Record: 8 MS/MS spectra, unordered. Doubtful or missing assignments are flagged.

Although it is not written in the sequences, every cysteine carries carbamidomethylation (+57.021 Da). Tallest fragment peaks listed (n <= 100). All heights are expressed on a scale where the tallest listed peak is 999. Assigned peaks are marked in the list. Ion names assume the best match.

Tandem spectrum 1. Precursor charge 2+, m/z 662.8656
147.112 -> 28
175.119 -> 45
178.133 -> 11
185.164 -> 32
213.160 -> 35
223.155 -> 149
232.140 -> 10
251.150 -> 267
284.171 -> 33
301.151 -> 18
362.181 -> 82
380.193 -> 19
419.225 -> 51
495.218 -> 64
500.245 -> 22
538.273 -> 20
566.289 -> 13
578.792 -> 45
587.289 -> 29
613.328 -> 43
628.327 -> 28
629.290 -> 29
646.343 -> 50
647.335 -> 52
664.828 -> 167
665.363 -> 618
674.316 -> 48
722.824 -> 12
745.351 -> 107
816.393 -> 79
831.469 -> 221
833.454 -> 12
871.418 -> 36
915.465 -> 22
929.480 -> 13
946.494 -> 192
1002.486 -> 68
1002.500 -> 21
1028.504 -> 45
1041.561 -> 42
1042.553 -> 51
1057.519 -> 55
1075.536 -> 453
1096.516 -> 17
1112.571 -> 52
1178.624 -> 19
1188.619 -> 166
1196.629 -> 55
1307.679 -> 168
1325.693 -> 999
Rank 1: unidentified

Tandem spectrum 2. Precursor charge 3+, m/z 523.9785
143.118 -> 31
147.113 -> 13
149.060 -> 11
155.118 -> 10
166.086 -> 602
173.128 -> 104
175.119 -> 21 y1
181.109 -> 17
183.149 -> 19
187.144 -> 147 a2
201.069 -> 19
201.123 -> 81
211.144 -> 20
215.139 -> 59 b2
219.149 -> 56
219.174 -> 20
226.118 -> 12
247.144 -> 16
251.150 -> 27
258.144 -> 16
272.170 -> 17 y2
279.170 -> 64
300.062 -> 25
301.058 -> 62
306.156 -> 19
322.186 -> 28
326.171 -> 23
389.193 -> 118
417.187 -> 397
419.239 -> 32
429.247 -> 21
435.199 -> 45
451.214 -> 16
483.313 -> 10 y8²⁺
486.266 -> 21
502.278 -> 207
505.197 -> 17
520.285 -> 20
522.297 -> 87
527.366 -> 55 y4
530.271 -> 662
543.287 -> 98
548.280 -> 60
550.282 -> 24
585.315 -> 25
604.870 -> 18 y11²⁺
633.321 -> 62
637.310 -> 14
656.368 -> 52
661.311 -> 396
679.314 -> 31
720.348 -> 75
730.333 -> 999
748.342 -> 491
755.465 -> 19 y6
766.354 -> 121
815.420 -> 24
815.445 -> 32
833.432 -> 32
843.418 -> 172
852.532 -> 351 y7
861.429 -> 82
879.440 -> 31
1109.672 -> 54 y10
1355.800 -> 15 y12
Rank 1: TLFVSGLPLDIK[Methyl]PR
Match confidence: uncertain, 40%

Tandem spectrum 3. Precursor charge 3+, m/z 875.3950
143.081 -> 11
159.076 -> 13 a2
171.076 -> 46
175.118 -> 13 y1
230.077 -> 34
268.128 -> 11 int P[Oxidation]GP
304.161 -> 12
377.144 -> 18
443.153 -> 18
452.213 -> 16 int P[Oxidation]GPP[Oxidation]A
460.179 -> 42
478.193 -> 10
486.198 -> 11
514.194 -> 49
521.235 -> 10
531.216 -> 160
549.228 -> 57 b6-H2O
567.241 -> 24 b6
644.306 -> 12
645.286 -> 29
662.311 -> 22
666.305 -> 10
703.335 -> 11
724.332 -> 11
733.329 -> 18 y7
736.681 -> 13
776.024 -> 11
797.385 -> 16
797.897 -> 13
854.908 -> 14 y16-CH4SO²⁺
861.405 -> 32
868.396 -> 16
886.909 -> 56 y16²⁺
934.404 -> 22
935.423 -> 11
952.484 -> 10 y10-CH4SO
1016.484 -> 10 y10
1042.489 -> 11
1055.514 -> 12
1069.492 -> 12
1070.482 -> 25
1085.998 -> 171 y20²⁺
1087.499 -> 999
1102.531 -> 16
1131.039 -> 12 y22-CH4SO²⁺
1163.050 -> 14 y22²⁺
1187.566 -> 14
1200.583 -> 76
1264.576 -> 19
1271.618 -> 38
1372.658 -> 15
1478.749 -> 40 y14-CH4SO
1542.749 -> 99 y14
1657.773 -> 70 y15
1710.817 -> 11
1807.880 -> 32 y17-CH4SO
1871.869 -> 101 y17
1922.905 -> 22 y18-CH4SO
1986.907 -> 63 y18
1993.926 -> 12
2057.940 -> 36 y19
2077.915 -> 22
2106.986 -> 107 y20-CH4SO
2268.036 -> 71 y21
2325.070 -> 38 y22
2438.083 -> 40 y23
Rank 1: GEP[Oxidation]GPP[Oxidation]ADVDDCPRIP[Oxidation]GLP[Oxidation]GAP[Oxidation]GM[Oxidation]R
Match confidence: favoured, 70%

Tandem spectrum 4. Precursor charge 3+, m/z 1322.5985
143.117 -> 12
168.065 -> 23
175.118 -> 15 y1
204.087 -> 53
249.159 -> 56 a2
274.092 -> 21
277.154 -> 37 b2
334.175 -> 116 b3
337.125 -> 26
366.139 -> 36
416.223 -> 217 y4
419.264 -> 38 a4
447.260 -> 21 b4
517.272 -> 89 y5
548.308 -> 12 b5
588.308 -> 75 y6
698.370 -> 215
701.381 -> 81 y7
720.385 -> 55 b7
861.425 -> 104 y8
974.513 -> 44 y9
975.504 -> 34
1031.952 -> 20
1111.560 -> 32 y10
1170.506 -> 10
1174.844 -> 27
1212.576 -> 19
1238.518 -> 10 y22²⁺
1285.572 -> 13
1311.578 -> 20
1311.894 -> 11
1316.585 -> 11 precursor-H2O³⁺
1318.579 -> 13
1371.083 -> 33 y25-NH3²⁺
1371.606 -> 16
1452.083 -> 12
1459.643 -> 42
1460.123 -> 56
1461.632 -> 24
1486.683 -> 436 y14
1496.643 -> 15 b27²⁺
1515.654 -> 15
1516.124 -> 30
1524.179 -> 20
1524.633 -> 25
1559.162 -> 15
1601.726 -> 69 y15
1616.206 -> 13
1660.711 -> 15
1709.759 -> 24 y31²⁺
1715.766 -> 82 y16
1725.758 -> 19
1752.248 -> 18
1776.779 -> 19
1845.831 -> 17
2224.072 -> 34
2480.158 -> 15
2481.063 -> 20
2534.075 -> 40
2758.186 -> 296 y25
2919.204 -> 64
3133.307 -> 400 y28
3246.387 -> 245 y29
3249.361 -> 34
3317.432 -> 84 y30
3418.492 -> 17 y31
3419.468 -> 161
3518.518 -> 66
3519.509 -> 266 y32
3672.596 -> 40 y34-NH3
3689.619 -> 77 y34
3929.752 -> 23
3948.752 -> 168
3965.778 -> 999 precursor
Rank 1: LYGITTALSQCPQGHNYCSVNN[Deamidated]GGCTHLCLATPGSR
Match confidence: secure, 98%

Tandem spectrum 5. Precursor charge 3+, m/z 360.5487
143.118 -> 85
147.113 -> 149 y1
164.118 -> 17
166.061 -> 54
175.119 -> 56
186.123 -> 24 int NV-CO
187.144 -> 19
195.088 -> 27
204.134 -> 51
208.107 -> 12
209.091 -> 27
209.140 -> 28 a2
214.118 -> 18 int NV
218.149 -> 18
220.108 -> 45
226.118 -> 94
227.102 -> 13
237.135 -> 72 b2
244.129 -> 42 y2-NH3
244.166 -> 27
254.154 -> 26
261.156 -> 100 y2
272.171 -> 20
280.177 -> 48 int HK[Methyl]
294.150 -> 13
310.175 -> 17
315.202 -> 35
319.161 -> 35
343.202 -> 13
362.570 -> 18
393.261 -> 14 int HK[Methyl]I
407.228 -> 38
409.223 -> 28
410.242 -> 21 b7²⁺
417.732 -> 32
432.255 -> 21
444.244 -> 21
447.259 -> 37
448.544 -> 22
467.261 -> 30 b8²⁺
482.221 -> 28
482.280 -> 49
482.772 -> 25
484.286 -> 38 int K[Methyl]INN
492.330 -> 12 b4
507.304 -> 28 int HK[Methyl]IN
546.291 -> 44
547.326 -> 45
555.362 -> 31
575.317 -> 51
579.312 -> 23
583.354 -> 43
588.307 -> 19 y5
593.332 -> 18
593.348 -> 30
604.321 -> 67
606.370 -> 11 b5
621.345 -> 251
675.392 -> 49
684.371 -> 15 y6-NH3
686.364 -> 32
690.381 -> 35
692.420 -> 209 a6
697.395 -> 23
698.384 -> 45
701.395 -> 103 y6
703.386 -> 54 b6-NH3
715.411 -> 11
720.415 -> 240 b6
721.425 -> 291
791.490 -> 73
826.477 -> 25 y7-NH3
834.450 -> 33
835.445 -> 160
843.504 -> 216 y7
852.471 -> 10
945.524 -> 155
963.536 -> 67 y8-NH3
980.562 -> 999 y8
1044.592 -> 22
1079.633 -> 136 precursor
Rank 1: VHK[Methyl]INNVNK
Match confidence: probable, 90%

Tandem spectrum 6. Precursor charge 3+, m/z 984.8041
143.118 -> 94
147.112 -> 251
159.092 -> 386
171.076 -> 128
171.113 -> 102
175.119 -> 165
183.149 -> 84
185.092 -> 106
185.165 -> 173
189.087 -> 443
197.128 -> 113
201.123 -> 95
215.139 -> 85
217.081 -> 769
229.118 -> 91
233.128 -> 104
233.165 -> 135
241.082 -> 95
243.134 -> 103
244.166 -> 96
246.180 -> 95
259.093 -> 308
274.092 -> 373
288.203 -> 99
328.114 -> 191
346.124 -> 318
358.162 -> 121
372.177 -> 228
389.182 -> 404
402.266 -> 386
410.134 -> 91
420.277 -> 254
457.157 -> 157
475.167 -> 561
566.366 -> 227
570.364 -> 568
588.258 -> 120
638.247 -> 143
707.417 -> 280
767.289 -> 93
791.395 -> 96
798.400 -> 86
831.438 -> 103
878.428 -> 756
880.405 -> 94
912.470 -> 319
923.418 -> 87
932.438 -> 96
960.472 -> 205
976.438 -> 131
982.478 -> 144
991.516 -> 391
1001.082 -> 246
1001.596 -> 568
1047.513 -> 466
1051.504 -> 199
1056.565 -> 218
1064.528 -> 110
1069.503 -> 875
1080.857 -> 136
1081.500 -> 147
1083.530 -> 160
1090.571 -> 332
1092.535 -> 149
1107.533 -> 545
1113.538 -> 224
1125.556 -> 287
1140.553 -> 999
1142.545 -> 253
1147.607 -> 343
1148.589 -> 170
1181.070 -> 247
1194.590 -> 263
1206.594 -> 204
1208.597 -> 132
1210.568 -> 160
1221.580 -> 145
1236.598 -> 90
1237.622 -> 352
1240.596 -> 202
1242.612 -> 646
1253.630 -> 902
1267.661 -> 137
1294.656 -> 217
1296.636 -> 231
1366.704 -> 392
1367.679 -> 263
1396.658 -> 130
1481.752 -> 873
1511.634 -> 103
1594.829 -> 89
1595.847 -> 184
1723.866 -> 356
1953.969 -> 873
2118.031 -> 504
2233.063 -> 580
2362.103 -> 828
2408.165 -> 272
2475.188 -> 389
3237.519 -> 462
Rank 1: no confident match

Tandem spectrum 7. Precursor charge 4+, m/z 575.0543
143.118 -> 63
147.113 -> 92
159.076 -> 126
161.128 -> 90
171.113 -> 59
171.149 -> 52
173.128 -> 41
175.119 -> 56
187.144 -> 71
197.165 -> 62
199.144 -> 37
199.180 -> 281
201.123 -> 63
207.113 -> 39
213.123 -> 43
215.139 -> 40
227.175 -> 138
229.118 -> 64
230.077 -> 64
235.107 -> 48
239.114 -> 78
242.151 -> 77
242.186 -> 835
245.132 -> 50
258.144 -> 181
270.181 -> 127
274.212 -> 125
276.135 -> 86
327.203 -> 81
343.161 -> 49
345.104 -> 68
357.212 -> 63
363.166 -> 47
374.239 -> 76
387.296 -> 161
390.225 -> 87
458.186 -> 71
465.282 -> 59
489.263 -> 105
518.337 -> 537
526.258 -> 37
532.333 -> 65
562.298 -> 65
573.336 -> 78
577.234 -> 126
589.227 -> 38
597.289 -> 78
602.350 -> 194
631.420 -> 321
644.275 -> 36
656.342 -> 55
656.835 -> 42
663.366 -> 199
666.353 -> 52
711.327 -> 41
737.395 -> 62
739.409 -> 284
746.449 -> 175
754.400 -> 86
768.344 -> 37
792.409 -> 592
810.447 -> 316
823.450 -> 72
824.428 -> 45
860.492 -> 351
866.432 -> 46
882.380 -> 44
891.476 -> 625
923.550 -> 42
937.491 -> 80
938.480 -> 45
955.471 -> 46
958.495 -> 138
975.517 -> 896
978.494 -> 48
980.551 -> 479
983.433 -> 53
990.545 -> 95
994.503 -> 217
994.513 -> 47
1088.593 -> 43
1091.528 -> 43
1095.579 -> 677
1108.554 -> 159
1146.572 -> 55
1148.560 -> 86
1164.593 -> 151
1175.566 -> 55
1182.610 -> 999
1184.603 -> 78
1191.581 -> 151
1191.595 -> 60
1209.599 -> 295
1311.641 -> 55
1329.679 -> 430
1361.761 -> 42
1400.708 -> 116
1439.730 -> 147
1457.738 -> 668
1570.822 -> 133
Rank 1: none found

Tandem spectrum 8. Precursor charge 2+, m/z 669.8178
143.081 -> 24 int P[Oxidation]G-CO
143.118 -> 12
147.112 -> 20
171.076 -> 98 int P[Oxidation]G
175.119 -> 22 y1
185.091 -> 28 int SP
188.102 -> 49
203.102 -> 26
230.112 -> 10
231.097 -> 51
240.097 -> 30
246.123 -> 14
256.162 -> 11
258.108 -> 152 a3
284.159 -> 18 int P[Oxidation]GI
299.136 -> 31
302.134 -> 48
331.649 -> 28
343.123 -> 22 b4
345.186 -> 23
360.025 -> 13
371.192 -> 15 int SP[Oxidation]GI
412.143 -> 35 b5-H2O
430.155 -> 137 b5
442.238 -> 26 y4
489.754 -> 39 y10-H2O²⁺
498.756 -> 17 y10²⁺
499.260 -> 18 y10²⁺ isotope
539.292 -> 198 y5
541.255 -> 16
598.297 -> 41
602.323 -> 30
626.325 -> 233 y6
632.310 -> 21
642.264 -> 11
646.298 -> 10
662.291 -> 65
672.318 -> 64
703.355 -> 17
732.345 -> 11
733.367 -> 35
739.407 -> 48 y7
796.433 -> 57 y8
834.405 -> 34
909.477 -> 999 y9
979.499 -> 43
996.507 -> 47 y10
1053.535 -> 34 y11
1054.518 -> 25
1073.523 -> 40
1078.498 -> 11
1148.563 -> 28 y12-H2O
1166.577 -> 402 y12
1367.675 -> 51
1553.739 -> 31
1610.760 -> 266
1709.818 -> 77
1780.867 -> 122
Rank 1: GDP[Oxidation]GSP[Oxidation]GISPP[Oxidation]GPR
Match confidence: uncertain, 45%
Lower-ranked matches: GDP[Oxidation]GSP[Oxidation]GISPPGP[Oxidation]R - outside chance, 30%
These differ only in where the modification sits.

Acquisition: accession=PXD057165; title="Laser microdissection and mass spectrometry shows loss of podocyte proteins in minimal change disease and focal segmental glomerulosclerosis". The sample was obtained from Homo sapiens. Observational proteomic study comparing podocyte proteins in laser-microdissected glomeruli from kidney biopsies of adults with minimal change disease and primary focal segmental glomerulosclerosis against membranous nephropathy (proteinuric control) and time-zero kidney transplant biopsies (nonproteinuric control). Each case was processed and analysed separately by label-free LC-MS/MS. The peptides come from proteins digested with trypsin. MS instrument: Q Exactive.